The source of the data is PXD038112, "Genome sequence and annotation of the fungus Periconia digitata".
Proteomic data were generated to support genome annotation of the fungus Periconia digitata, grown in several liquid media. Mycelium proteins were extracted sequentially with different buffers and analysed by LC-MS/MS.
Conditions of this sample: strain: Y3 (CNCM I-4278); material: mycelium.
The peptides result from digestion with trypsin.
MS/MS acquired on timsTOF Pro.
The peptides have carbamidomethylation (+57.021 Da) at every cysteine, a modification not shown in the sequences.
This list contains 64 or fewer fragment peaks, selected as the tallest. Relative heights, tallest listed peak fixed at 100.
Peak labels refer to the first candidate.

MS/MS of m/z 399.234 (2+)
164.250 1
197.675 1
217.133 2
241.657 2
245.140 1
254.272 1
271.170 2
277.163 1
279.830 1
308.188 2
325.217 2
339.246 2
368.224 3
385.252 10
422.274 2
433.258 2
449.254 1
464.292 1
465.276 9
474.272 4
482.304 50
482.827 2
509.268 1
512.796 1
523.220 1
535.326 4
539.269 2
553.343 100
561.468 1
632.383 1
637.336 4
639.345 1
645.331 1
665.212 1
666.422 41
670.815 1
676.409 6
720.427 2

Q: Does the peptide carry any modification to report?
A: No, none to report.

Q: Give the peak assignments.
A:
217.13 a2
241.66 y4^2
271.17 y2-NH3
368.22 y3-NH3
385.25 y3
464.29 y4-H2O
465.28 y4-NH3
482.30 y4
553.34 y5
666.42 y6

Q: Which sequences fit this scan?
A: MIAPPIR
Reliability: very strong, 99%